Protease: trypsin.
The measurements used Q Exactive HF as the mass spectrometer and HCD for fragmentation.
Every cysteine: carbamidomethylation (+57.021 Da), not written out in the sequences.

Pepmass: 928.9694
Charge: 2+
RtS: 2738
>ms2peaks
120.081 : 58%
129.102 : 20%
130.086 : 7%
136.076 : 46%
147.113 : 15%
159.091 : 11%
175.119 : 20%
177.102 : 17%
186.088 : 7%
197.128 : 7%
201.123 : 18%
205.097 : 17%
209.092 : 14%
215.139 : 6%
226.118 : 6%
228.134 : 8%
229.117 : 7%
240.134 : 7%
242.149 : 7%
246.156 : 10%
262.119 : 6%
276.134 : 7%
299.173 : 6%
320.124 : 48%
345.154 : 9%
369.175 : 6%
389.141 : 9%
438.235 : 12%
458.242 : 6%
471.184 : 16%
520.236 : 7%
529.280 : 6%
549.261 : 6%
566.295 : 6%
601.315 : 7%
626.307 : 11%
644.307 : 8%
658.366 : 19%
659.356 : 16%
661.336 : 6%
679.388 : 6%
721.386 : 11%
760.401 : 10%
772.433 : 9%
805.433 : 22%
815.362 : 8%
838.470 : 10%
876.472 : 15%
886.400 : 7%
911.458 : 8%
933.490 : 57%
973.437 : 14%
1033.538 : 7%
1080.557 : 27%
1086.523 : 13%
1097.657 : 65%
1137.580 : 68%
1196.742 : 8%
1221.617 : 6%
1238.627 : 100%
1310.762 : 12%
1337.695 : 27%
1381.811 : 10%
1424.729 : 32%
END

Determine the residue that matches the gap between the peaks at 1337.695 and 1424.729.
Observed difference: 87.034. Matching residue: serine (S). Residue mass: 87.032.

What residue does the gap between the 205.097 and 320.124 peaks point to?
It works out to 115.027, which fits aspartate (D) (residue mass 115.027).

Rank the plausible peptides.
  GFDLSVTGFGAFGQQVAR: 0.99

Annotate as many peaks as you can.
120.081	immonium F
175.119	y1
177.102	a2
186.088	internal GQ
201.123	internal LS
205.097	b2
228.134	internal QV
229.117	internal DL
246.156	y2
262.119	internal GFG
276.134	internal FGA
299.173	internal QVA
320.124	b3
520.236	b5
658.366	y6
760.401	y15-H2O++
805.433	y7
876.472	y8
933.490	y9
1080.557	y10
1137.580	y11
1238.627	y12
1337.695	y13
1424.729	y14